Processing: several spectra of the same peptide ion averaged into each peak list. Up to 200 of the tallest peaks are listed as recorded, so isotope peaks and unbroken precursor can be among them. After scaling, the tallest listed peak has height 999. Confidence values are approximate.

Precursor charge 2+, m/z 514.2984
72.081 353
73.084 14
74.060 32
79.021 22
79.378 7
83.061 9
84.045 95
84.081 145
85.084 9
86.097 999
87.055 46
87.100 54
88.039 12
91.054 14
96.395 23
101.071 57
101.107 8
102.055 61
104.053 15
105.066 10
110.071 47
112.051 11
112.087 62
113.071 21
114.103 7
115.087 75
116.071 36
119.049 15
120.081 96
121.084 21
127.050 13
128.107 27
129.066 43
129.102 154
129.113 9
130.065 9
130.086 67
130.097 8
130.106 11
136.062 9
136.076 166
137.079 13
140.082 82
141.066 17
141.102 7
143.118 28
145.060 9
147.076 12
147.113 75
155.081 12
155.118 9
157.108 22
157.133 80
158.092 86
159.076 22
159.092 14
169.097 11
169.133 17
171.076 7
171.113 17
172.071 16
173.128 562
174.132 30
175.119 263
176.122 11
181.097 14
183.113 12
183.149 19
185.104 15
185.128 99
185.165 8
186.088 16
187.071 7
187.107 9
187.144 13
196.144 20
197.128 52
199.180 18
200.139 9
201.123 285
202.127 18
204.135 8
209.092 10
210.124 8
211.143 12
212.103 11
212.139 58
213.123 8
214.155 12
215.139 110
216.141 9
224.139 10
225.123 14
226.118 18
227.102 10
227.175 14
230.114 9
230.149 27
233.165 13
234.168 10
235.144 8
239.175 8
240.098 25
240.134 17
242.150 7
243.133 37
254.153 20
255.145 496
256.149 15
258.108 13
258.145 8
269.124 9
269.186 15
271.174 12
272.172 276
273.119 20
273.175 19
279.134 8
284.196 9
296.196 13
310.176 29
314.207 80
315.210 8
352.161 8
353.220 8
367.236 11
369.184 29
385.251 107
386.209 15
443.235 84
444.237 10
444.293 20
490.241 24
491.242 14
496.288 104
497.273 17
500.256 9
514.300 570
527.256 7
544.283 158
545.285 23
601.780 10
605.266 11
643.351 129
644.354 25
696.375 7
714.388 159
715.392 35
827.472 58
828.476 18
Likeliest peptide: SIIAVTGNPR, very high, 99%
PTMs: none
Calculated mass: 1026.5822 Da
Bond coverage: 7 of 9
Order not fixed by the main ion series: S1-I2, G7-N8
Ion assignments: 72.081 is imm(V) | 73.084 is imm(V) isotope | 74.060 is imm(T) | 86.097 is imm(L/I) | 87.055 is imm(N) | 87.100 is imm(L/I) isotope | 112.087 is imm(R-17) | 129.113 is imm(R) | 141.066 is internal-TG-18 | 143.118 is internal-AV-28 | 157.108 is y1-18 | 157.133 is internal-IA-28 | 158.092 is y1-17 | 159.076 is internal-TG | 171.113 is internal-AV | 172.071 is internal-GN | 173.128 is a2 | 174.132 is a2 isotope | 175.119 is y1 | 176.122 is y1 isotope | 183.113 is b2-18 | 185.128 is internal-IA | 199.180 is internal-II-28 | 201.123 is b2 | 202.127 is b2 isotope | 212.103 is internal-NP | 227.175 is internal-II | 240.134 is internal-VTG-18 | 255.145 is y2-17 | 256.149 is y2-17 isotope | 258.145 is internal-VTG | 269.124 is internal-GNP | 272.172 is y2 | 273.119 is internal-TGN | 273.175 is y2 isotope | 284.196 is internal-IAV | 296.196 is b3-18 | 314.207 is b3 | 315.210 is b3 isotope | 367.236 is b4-18 | 369.184 is y3-17 | 443.235 is y4 | 444.237 is y4 isotope | 514.300 is precursor^2 | 527.256 is y5-17 | 544.283 is y5 | 545.285 is y5 isotope | 643.351 is y6 | 644.354 is y6 isotope | 696.375 is y7-18 | 714.388 is y7 | 715.392 is y7 isotope | 827.472 is y8 | 828.476 is y8 isotope

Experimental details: This one is from Escherichia coli. Fragmentation was carried out by HCD.